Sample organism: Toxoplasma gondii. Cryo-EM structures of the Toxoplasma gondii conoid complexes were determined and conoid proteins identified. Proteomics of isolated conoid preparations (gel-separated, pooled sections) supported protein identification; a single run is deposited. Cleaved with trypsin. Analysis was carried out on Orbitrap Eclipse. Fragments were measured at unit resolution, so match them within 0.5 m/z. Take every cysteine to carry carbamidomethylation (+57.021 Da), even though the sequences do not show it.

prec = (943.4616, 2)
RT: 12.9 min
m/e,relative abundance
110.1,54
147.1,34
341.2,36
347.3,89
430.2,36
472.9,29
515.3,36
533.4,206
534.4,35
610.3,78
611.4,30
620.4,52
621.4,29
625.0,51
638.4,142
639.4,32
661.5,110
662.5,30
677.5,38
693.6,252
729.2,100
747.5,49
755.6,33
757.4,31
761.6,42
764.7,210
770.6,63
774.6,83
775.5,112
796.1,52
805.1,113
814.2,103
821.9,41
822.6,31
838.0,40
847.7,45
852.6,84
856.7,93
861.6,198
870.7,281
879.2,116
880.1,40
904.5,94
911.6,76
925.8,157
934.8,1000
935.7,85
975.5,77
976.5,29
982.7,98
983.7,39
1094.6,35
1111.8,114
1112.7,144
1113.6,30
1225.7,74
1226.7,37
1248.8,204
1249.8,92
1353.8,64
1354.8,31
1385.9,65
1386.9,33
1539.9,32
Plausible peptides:
1) ENDAAHHEAHLKGESIK (99%)
Mods: none
Chemical formula: C79H124N26O28
Monoisotopic mass: 1884.9078 Da
Mass error: +0.4 ppm
Intensity explained: 78%
Backbone bonds with an ion: 14 of 16
Source protein: Ribosomal protein RPL21 (RPL21, A0A125YMU0)
Location: 111-127
Observed mass: 1884.909 Da
Residues the ladder does not order: N2-D3, G13-E14
Peaks accounted for: H immonium at 110.1 | y1 at 147.1 | b3-H2O at 341.2 | y3 at 347.3 | b4 at 430.2 | y5-H2O at 515.3 | y5 at 533.4 | y5 isotope at 534.4 | a6 at 610.3 | b6-H2O at 620.4 | y11 2+ at 625.0 | b6 at 638.4 | b6 isotope at 639.4 | y6 at 661.5 | y6 isotope at 662.5 | y12 2+ at 693.6 | y13 2+ at 729.2 | a7 at 747.5 | y14-H2O 2+ at 755.6 | b7-H2O at 757.4 | y14 2+ at 764.7 | y7 at 774.6 | b7 at 775.5 | b15 2+ at 814.2 | b16-H2O 2+ at 861.6 | y16 2+ at 879.2 | b8 at 904.5 | y8 at 911.6 | prec-H2O 2+ at 934.8 | b9 at 975.5 | b9 isotope at 976.5 | y9 at 982.7 | y9 isotope at 983.7 | b10-H2O at 1094.6 | y10 at 1111.8 | b10 at 1112.7 | b10 isotope at 1113.6 | b11 at 1225.7 | b11 isotope at 1226.7 | y11 at 1248.8 | y11 isotope at 1249.8 | b12 at 1353.8 | b12 isotope at 1354.8 | y12 at 1385.9 | y12 isotope at 1386.9 | b14 at 1539.9